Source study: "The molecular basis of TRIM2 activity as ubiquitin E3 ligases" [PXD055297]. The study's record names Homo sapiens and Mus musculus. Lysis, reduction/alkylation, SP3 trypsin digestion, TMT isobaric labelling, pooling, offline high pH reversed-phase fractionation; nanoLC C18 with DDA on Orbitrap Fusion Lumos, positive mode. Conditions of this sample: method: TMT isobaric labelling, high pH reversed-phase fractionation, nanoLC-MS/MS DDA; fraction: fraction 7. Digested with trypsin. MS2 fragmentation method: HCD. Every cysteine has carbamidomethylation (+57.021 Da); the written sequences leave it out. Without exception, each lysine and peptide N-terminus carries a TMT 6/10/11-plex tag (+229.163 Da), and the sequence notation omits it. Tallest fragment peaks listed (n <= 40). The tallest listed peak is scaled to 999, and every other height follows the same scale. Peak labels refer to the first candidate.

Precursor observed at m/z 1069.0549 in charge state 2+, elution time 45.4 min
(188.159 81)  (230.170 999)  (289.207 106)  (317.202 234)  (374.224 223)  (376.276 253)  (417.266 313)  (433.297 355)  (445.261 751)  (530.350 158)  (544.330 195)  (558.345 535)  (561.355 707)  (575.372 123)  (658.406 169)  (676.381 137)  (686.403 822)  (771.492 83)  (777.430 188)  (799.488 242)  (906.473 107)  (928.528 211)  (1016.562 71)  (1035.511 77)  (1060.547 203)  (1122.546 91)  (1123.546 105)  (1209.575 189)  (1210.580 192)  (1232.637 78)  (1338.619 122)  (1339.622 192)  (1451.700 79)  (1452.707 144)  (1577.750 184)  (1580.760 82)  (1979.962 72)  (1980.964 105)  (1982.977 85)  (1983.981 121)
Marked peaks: y1+ +K (376.276) | y2+ +G (433.297) | y3+ +Q (561.355) | y4+ +D (676.381) | y5+ +T (777.430) | y6+ +E (906.473) | y7+ +E (1035.511) | y8+ +S (1122.546) | y9+ +S (1209.575) | y10+ +E (1338.619) | y11+ +I (1451.700) | b1+ +S (317.202) | b2+ +G (374.224) | b3+ +A (445.261) | b4+ +L (558.345) | b5+ +Q (686.403) | b6+ +I (799.488) | b7+ +E (928.528) | y3-NH3+ (544.330) | a1+ (289.207) | a3+ (417.266) | a4+ (530.350) | a5+ (658.406) | a6+ (771.492) | precursor-NH3++ (1060.547) | tag ion (230.170) | y8+ iso1 (1123.546) | y9+ iso1 (1210.580) | y10+ iso1 (1339.622)
Proposed sequence: SGALQIESSEETDQGK [0.99]
Modifications: only the fixed ones
Calculated mass: 2136.0952 Da
Explained intensity: 88%
Bonds covered: 15 of 15
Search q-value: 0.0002
Observed mass: 2136.095 Da